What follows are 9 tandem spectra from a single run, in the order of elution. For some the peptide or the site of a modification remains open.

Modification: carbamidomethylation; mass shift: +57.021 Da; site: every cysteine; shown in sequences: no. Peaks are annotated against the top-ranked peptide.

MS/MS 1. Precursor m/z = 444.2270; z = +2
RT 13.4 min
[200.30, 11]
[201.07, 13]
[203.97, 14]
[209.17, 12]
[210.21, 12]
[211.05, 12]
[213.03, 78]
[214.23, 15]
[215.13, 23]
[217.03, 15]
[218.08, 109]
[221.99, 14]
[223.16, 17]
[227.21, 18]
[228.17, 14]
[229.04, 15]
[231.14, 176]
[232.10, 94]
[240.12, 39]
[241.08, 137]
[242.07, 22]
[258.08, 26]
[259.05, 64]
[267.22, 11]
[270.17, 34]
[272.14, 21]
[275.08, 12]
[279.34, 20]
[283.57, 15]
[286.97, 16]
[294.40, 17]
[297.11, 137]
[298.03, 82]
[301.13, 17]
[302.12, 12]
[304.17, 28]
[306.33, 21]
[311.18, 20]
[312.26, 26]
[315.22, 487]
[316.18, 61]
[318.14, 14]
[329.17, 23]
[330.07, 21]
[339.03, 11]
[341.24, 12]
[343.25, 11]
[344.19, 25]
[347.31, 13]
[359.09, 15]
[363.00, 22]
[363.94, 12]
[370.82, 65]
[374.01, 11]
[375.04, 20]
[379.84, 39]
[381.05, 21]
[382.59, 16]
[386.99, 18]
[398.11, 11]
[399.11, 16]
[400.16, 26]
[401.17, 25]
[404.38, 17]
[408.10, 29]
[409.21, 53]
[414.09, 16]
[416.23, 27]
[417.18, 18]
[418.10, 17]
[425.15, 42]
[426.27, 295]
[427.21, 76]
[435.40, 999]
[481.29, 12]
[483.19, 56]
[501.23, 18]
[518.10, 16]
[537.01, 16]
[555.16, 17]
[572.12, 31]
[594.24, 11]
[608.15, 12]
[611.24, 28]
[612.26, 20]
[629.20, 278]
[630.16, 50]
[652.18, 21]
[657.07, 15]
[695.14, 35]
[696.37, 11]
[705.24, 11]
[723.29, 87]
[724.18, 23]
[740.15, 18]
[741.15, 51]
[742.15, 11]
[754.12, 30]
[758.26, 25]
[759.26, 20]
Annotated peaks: 218.08 = y2, 315.22 = y3, 629.20 = y6, 758.26 = y7, 259.05 = b2, 297.11 = y3-H2O, 426.27 = y4-NH3, 611.24 = y6-H2O, 241.08 = b2-H2O, 652.18 = b6-H2O, 723.29 = b7-H2O, 231.14 = a2, 435.40 = precursor-H2O^2+, 630.16 = y6 iso1
Candidate: EEGEKPAK, secure, 99%

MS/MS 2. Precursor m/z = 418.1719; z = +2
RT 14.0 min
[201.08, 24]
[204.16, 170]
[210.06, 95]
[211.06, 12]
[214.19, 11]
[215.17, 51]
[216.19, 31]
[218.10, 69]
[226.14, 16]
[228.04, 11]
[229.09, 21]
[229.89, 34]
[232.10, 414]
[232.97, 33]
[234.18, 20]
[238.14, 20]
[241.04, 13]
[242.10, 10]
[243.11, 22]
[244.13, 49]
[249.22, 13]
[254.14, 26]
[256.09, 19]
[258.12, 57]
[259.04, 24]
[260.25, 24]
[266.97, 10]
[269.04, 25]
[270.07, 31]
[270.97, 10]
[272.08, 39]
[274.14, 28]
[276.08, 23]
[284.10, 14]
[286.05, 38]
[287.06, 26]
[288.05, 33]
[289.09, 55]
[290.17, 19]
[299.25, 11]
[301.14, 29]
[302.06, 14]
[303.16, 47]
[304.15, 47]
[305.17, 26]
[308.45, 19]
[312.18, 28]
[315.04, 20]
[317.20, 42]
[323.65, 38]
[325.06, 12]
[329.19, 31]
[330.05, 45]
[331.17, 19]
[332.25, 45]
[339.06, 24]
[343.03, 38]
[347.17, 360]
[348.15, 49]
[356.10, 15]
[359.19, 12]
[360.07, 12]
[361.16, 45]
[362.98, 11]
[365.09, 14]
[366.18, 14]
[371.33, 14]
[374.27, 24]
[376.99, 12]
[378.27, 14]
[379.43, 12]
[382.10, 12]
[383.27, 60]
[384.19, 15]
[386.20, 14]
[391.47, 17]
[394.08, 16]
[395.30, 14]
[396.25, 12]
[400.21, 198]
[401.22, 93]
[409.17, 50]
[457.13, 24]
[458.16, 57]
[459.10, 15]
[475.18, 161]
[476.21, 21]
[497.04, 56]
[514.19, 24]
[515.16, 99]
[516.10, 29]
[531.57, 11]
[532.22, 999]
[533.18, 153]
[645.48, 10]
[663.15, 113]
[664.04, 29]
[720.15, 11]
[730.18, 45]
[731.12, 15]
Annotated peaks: 232.10 = y2, 347.17 = y3, 475.18 = y4, 532.22 = y5, 663.15 = y6, 361.16 = b4, 458.16 = y4-NH3, 515.16 = y5-NH3, 286.05 = b3-H2O, 343.03 = b4-H2O, 276.08 = a3, 459.10 = y4-NH3 iso1, 476.21 = y4 iso1, 516.10 = y5-NH3 iso1, 533.18 = y5 iso1, 664.04 = y6 iso1
Candidate: DGMGQN(deam)GR, secure, 98%

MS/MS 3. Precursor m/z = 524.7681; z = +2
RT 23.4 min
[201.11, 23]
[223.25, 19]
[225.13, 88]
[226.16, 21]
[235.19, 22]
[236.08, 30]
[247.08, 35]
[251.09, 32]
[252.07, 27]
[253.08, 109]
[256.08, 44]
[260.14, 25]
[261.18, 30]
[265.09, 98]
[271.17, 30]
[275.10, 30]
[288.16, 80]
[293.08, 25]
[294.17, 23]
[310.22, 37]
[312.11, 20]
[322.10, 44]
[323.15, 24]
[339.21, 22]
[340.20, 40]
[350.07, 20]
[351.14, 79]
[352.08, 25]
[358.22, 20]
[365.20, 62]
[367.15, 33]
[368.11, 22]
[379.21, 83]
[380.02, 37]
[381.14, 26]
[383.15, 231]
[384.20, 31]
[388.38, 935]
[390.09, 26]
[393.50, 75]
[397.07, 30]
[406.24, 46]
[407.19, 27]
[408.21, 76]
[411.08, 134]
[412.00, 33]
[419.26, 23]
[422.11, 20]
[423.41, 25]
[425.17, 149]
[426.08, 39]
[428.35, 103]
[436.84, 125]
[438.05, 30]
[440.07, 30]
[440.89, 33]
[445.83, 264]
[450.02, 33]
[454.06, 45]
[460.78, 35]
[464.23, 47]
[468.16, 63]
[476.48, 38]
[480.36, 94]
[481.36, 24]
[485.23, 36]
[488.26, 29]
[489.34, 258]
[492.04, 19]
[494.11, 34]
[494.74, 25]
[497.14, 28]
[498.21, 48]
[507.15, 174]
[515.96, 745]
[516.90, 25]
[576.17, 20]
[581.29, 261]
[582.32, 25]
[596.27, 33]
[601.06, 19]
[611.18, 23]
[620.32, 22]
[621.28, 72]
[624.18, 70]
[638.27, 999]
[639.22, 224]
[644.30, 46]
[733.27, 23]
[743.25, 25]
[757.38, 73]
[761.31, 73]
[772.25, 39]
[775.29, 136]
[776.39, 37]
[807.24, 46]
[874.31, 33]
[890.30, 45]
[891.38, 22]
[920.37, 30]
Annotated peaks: 288.16 = y2, 425.17 = y3, 581.29 = y5, 638.27 = y6, 775.29 = y7, 388.38 = y7^2+, 890.30 = y8, 445.83 = y8^2+, 489.34 = y9^2+, 411.08 = b4, 468.16 = b5, 624.18 = b7, 761.31 = b8, 874.31 = b9, 408.21 = y3-NH3, 621.28 = y6-NH3, 436.84 = y8-H2O^2+, 480.36 = y9-H2O^2+, 256.08 = b3-H2O, 507.15 = b6-H2O, 743.25 = b8-H2O, 383.15 = a4, 515.96 = precursor-H2O^2+, 412.00 = b4 iso1, 426.08 = y3 iso1, 582.32 = y5 iso1, 639.22 = y6 iso1, 776.39 = y7 iso1, 891.38 = y8 iso1
Candidate: ASDHGGVHIR, secure, 99%

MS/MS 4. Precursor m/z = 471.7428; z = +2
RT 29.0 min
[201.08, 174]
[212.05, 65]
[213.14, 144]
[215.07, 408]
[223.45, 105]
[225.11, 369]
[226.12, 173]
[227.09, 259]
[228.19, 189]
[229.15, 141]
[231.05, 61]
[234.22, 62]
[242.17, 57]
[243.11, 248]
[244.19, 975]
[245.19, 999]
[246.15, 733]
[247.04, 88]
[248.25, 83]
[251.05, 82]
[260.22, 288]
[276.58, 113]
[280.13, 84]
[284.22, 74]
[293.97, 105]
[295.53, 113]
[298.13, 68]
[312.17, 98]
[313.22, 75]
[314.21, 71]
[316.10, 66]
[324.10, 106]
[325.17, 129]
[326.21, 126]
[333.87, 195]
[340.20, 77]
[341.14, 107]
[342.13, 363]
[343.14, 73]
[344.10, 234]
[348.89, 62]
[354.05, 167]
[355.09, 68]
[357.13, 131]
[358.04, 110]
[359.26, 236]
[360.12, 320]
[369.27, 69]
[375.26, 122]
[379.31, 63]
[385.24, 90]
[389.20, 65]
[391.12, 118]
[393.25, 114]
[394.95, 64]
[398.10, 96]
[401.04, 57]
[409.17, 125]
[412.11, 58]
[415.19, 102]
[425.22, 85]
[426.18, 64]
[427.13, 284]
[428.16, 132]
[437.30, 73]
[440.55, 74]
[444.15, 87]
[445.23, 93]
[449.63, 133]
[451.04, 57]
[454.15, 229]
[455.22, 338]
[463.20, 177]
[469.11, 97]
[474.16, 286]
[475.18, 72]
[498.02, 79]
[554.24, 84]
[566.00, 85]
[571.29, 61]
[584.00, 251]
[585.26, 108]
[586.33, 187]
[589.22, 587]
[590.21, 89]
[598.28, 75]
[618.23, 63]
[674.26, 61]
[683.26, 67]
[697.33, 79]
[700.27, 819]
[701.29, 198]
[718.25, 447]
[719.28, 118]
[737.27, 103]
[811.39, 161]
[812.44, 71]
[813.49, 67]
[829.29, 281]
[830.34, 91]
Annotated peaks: 246.15 = y2, 359.26 = y3, 474.16 = y4, 589.22 = y5, 700.27 = y6, 243.11 = b2, 354.05 = b3, 469.11 = b4, 697.33 = b6, 341.14 = y3-H2O, 571.29 = y5-H2O, 683.26 = y6-NH3, 225.11 = b2-H2O, 451.04 = b4-H2O, 215.07 = a2, 342.13 = y3-NH3 or y6-H2O^2+, 475.18 = y4 iso1, 590.21 = y5 iso1, 701.29 = y6 iso1
Candidate: ELE(-h2o)DDIVK, uncertain, 45%; ELED(-h2o)DIVK, outside chance, 30%; E(-h2o)LEDDIVK, outside chance, 10%
The fragments leave the site open.

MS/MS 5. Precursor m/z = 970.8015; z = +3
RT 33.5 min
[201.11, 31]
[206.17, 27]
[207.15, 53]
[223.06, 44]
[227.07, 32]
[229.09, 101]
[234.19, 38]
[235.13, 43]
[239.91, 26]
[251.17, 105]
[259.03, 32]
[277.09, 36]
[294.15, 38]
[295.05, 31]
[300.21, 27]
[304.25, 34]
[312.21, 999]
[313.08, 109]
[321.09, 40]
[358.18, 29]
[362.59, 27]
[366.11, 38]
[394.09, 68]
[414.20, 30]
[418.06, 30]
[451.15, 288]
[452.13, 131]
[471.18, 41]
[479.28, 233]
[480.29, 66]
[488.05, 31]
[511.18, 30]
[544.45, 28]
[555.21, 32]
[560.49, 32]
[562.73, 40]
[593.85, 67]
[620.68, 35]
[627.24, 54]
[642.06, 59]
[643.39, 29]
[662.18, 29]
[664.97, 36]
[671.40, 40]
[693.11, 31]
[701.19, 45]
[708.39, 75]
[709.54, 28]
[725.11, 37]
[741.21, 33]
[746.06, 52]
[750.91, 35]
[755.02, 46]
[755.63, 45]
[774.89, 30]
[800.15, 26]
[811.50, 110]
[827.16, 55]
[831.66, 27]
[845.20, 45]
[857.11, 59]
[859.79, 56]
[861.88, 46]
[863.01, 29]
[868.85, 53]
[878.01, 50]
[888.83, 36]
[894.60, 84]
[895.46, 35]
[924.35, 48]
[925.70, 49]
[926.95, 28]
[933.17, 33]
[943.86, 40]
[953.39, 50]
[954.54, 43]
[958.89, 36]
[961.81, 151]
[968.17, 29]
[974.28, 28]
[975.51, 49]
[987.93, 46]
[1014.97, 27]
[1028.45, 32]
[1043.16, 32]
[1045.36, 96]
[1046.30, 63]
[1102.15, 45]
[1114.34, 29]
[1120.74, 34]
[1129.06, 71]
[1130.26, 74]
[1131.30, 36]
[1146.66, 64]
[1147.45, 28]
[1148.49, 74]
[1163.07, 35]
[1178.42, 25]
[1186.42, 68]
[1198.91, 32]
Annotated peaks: 312.21 = y2, 627.24 = y5, 1045.36 = y9, 1146.66 = y10, 894.60 = y23^3+, 229.09 = b2, 479.28 = b4, 201.11 = a2, 451.15 = a4, 811.50 = y21^3+ or y14^2+, 480.29 = b4 iso1, 1046.30 = y9 iso1
Candidate: LDLHPMVEHNTDSHHTAFTVSIDHR via the M+1 peak, secure, 99%

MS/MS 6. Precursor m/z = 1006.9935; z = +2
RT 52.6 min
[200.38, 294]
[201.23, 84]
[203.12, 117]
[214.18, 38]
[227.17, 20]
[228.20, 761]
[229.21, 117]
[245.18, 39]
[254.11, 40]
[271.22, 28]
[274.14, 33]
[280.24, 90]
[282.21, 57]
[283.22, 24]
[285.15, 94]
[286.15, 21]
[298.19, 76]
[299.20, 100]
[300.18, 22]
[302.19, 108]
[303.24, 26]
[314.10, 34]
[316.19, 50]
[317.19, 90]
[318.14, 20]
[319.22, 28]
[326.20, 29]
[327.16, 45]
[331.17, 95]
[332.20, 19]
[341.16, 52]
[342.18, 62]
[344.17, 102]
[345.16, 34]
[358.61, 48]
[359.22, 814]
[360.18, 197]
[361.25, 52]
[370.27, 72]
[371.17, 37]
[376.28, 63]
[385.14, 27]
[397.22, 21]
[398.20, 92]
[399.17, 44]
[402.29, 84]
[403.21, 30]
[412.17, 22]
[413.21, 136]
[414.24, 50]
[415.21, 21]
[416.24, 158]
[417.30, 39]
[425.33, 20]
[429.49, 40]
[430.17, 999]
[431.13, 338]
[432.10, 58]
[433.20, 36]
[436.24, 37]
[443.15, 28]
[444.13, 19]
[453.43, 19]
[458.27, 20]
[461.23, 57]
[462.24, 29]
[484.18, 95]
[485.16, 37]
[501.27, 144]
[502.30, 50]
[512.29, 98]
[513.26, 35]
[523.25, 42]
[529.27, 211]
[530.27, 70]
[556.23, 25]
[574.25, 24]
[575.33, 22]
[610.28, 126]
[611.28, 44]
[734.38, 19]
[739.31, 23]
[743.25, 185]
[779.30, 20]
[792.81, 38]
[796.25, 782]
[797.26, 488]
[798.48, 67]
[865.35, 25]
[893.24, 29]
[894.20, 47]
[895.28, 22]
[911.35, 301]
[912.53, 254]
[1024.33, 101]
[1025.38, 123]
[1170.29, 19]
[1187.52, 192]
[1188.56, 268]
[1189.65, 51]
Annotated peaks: 319.22 = y3, 376.28 = y4, 523.25 = y5, 610.28 = y6, 739.31 = y7, 796.25 = y8, 911.35 = y9, 1024.33 = y10, 1187.52 = y11, 228.20 = b2, 359.22 = b3, 430.17 = b4, 529.27 = b5, 214.18 = y2-H2O, 302.19 = y3-NH3, 779.30 = y8-NH3, 341.16 = b3-H2O, 342.18 = b3-NH3, 412.17 = b4-H2O, 413.21 = b4-NH3, 512.29 = b5-NH3, 331.17 = a3, 402.29 = a4, 501.27 = a5, 360.18 = b3 iso1, 414.24 = b4-NH3 iso1, 431.13 = b4 iso1, 513.26 = b5-NH3 iso1, 530.27 = b5 iso1, 611.28 = y6 iso1, 797.26 = y8 iso1
Candidate: NIMAVPTVYLN(deam)GESFGSGR, secure, 99%

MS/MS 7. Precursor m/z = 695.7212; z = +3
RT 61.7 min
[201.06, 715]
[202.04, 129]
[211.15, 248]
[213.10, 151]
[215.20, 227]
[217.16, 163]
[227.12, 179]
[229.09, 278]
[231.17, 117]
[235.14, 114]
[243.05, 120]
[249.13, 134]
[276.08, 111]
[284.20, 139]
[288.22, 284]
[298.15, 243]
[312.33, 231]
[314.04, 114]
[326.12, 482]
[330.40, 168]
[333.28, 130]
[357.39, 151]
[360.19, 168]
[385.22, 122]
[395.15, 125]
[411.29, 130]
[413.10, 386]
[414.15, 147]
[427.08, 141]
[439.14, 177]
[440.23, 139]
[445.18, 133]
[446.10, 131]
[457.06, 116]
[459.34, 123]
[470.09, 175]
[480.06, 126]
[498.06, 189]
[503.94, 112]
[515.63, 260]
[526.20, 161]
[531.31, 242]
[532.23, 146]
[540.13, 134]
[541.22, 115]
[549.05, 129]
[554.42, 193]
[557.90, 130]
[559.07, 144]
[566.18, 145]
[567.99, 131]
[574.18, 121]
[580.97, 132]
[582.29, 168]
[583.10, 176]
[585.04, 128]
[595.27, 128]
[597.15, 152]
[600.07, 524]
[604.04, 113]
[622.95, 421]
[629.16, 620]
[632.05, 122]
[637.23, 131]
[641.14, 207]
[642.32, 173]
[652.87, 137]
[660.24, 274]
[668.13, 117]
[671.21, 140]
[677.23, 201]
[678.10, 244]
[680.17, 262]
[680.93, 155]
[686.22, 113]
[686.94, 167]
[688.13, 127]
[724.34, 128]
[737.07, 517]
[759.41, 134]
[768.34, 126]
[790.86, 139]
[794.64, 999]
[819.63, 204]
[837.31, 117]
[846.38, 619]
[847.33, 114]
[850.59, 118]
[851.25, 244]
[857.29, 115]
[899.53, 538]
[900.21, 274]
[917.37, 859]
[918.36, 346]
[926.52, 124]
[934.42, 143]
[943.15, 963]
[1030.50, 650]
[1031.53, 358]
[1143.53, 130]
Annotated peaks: nothing assigned
Candidate: unassigned

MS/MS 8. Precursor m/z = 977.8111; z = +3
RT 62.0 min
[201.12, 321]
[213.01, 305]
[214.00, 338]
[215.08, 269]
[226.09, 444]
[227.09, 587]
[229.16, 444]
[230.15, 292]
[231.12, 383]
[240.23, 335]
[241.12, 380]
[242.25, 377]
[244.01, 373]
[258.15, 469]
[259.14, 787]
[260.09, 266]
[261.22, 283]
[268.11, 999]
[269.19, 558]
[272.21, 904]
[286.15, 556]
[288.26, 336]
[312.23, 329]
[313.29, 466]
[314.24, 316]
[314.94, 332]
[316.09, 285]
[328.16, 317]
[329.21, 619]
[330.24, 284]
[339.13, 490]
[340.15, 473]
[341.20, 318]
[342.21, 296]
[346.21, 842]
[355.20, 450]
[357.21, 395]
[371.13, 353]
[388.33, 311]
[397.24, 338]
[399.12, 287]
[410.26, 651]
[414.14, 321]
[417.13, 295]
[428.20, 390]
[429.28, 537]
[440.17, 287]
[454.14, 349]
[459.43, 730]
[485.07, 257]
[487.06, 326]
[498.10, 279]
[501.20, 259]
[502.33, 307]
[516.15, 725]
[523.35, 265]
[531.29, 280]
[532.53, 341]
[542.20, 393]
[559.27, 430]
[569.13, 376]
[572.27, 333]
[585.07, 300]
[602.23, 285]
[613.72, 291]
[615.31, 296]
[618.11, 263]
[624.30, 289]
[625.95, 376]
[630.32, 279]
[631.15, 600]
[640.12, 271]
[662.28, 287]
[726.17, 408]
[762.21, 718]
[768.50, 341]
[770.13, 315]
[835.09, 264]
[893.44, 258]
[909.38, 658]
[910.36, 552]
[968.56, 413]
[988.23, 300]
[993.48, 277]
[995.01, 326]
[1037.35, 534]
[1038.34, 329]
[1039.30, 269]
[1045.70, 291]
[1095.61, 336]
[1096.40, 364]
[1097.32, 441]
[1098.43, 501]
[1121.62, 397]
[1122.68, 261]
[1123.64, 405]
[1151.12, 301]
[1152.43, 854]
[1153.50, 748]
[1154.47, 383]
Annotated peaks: 417.13 = y3, 516.15 = y4, 631.15 = y5, 762.21 = y6, 909.38 = y7, 1037.35 = y8, 1152.43 = y9, 988.23 = y16^2+, 1045.70 = y17^2+, 485.07 = b4, 726.17 = b12^2+, 399.12 = y3-H2O, 498.10 = y4-H2O, 1038.34 = y8 iso1, 1153.50 = y9 iso1
Candidate: EEEPQEVDRLPEITIDQFMDVELR via the M+1 peak, probable, 95%

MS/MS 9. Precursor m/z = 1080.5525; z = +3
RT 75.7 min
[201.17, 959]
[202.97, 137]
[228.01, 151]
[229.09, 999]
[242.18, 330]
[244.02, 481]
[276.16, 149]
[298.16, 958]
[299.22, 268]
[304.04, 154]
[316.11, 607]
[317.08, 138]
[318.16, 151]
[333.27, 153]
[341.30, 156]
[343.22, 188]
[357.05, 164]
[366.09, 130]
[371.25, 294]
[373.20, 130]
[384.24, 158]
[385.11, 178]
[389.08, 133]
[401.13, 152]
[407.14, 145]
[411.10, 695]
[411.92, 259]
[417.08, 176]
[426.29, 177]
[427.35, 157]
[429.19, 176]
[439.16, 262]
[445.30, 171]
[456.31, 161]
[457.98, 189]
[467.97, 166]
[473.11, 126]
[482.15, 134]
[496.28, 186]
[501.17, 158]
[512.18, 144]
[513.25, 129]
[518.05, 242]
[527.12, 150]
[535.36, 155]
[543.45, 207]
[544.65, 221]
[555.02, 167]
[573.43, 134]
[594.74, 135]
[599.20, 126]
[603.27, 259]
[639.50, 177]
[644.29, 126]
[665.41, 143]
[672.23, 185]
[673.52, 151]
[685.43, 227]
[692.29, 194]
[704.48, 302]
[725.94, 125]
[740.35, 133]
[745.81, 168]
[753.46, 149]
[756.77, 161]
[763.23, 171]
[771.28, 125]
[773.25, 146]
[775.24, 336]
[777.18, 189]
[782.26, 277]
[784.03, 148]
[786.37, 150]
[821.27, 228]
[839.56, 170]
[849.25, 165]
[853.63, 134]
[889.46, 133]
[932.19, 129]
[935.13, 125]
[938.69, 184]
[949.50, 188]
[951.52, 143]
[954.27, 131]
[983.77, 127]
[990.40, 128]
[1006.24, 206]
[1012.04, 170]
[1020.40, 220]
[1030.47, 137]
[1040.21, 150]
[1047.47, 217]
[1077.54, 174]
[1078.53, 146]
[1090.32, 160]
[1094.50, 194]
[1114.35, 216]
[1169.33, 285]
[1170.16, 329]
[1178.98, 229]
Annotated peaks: 304.04 = y2, 417.08 = y3, 692.29 = y5, 821.27 = y6, 949.50 = y7, 1020.40 = y8, 229.09 = b2, 316.11 = b3, 429.19 = b4, 672.23 = b6, 771.28 = b7, 298.16 = b3-H2O, 201.17 = a2, 411.10 = y6^2+ or b4-H2O
Candidate: DLSIQDVIQFLEQFKETPSAQEFQLER via the M+1 peak, secure, 98%

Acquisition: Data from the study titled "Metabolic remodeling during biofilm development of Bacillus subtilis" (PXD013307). The material is from Bacillus subtilis subsp. subtilis NCIB 3610 = ATCC 6051 = DSM 10. Conditions of this sample: strain: NCIB 3610; material: pellicle biofilm cells; time: 32 h. Enzymatic digestion was performed using trypsin. Note that fragmentation was by HCD. Expect fragment mass errors of up to 0.5 m/z.